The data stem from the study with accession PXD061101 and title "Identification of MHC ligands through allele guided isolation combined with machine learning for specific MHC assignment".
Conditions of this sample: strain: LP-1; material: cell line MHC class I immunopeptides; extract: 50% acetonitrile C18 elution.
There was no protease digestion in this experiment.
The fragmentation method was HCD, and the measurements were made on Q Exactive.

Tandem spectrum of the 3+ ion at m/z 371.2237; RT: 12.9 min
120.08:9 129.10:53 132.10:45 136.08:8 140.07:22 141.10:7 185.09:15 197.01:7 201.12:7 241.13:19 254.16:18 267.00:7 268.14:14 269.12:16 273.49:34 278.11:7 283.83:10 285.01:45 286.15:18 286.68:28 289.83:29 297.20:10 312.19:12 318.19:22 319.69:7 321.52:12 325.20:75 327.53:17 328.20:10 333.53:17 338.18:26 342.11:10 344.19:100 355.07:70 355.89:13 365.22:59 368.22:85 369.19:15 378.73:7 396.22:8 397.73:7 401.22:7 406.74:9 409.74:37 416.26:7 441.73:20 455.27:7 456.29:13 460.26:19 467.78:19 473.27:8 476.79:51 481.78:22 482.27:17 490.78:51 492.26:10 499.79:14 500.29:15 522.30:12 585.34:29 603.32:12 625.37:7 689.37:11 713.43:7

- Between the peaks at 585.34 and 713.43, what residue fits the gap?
  The residue mass of lysine (K) is 128.09, which matches the gap of 128.09.

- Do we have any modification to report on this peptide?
  Nope.

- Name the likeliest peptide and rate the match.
  ERIKERPAL
Match probability: 99%

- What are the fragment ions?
  y1 at 132.10, b2-H2O at 268.14, b2-NH3 at 269.12, b2 at 286.15, b5-H2O^2 at 319.69, internal RPA at 325.20, precursor-H2O^3 at 365.22, b6-H2O^2 at 397.73, b6^2 at 406.74, b7^2 at 455.27, y4 at 456.29, b8-H2O^2 at 481.78, b8-NH3^2 at 482.27, b8^2 at 490.78, y5 at 585.34, y6 at 713.43

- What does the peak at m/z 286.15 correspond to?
  The peak at m/z 286.15 is the ion b2, which here means the first 2 residues (ER), charge 1+.